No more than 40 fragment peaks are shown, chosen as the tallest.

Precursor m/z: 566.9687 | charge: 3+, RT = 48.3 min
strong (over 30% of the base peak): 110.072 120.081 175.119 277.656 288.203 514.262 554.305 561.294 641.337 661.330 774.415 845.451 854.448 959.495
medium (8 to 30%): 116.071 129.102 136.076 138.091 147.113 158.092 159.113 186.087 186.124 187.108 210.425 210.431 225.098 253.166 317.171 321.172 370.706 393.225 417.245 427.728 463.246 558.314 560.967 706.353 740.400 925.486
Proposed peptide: LREDFIANVSHELR (prob. 0.99)
PTMs: none | Molecular formula: C74H119N23O23 | Monoisotopic mass: 1697.8849 Da | Precursor mass error: -0.4 ppm | Matched intensity: 84% | Backbone bonds with an ion: 10 of 13 | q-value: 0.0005 | Protein match: Sensor histidine kinase ResE (resE, P35164) | Residues: 364-377 | Stretches of unproven order: L1-D4
Peak identities: 175.119 -> y1 | 288.203 -> y2 | 417.245 -> y3 | 554.305 -> y4 | 277.656 -> y4++ | 641.337 -> y5 | 321.172 -> y5++ | 740.400 -> y6 | 370.706 -> y6++ | 854.448 -> y7 | 427.728 -> y7++ | 925.486 -> y8 | 463.246 -> y8++ | 514.262 -> b4 | 661.330 -> b5 | 774.415 -> b6 | 845.451 -> b7 | 959.495 -> b8 | 706.353 -> b12++ | 158.092 -> y1-NH3 | 253.166 -> b2-NH3 | 560.967 -> prec-H2O+++ | 561.294 -> prec-NH3+++ | 159.113 -> internal-VS-CO | 186.087 -> internal-AN | 187.108 -> internal-VS | 225.098 -> internal-SH | 110.072 -> imm. H | 120.081 -> imm. F

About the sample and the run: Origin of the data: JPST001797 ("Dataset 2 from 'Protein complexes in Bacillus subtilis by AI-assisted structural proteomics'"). The biological source of the sample is Bacillus subtilis subsp. subtilis str. 168. Experimental condition: strain: 168; material: cell debris (insoluble fraction); treatment: in-cell crosslinking with DSSO; fraction: SCX 14. The peptides result from digestion with trypsin. Recorded on Q Exactive HF.